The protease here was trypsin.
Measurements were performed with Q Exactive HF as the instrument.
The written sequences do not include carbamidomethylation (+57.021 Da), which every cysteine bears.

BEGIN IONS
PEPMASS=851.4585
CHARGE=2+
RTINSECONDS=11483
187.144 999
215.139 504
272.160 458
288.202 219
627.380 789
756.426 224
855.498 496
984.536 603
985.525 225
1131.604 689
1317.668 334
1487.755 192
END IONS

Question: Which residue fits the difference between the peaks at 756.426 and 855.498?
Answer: For a gap of 99.072, the match is valine (V), with residue mass 99.068.

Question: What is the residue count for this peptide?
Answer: A total of 15 residues.

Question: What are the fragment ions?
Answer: y2 +LR = 288.202 | y5 +PLE = 627.380 | y6 +E = 756.426 | y7 +V = 855.498 | y8 +E = 984.536 | y9 +F = 1131.604 | y11 +DA = 1317.668 | b2 +TL = 215.139 | b3 +G = 272.160 | a2 = 187.144

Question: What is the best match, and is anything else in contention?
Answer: TLGLDAFEVEPLELR
Confidence: 99%

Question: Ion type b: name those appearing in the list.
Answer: b2 and b3.